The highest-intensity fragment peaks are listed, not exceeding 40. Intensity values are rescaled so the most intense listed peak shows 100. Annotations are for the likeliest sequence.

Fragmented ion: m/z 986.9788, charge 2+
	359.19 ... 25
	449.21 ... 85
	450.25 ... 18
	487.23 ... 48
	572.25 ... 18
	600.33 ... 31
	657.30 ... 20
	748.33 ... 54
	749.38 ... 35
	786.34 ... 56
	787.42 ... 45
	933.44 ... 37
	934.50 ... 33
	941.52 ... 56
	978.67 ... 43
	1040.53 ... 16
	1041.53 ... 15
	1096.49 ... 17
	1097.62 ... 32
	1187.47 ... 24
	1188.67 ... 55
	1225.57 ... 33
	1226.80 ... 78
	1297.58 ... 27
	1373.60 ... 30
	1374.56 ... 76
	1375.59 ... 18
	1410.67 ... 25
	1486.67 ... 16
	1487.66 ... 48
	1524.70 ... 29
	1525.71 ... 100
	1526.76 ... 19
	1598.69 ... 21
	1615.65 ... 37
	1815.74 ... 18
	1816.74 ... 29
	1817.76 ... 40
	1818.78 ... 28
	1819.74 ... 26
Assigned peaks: no assignments
Candidates: unidentified
Measured neutral mass: 1971.943 Da

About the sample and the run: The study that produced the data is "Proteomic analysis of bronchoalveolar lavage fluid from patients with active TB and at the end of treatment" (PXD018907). The sample comes from Homo sapiens. BALF supernatant filtered, concentrated, albumin/IgG depleted, acetone precipitated, FASP trypsin digestion, TMT 10-plex labelling, pooled, C18 StageTip high-pH fractionation (10 fractions); nanoLC C18, Orbitrap Fusion Lumos, positive DDA SPS-MS3. Protease: trypsin. Acquisition: CID on Orbitrap Fusion Lumos. Expect fragment mass errors of up to 0.5 m/z.